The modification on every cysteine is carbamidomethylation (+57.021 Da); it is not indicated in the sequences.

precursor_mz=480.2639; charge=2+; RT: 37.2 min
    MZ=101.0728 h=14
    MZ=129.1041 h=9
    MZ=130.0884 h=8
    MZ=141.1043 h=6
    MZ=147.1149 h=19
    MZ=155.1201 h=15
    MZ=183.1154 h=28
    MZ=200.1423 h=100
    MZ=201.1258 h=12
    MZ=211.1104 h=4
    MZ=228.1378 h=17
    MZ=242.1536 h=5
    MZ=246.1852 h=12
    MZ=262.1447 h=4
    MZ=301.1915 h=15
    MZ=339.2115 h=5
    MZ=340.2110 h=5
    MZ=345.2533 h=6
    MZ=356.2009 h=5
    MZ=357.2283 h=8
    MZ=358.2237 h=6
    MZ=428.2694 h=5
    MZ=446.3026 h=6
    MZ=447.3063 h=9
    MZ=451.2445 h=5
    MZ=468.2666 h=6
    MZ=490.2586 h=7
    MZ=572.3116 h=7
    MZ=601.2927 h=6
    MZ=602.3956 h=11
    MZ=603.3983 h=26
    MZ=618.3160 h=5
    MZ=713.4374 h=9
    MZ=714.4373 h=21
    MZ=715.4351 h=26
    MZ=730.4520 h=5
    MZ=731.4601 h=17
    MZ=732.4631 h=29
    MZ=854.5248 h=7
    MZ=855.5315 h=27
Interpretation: EVLQDIDK
Reliability: good
PTMs: none
Molecular formula: C41H70N10O16
Monoisotopic mass: 958.4971 Da
Precursor mass error: +16.8 ppm
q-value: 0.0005
Residues whose order the peaks leave open: E1-L3, D5-I6
Peak annotations: y1 (147.1149), a2 (201.1258), y1-NH3 (130.0884), y4 (490.2586), y5-NH3 (601.2927), y5 (618.3160), y2 (262.1447), b2-H2O (211.1104)

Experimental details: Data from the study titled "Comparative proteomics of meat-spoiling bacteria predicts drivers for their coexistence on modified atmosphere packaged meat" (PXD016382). The sample: material: bacterial cells; medium: meat simulation medium; time: exponential growth phase. The protease used was trypsin. Spectra were recorded on Q Exactive HF-X using HCD fragmentation.